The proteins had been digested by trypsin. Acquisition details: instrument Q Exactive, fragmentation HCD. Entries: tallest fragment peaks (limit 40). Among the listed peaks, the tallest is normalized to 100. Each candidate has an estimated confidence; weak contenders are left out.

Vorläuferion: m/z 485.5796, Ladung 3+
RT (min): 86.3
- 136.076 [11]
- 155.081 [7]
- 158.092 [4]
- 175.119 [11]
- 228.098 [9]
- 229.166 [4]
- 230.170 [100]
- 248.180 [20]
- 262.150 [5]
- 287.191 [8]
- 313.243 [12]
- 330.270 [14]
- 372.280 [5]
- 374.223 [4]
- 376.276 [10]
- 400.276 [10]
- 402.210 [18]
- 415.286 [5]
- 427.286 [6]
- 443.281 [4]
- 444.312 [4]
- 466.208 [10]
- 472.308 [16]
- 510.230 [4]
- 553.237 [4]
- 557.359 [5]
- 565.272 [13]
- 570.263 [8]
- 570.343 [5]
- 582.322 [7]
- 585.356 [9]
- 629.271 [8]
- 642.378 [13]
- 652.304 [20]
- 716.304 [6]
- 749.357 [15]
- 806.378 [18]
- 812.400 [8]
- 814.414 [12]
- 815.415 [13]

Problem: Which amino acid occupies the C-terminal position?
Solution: Arginine [R].

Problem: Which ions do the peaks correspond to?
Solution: y1 at 175.119 | y2 at 262.150 | y4 at 466.208 | y5 at 629.271 | y6 at 716.304 | b2 at 228.098 | b3 at 585.356 | b4 at 642.378 | y1-NH3 at 158.092 | y4-CH4SO at 402.210 | y5-CH4SO at 565.272 | y6-CH4SO at 652.304 | y7-CH4SO at 749.357 | y8-CH4SO at 806.378 | a3 at 557.359 | immonium Y at 136.076 | whole tag at 230.170

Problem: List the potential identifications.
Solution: {"[+42.0106]-ANK[+229.1629]GPSYGM[+15.9949]SR": "confident, 99%"}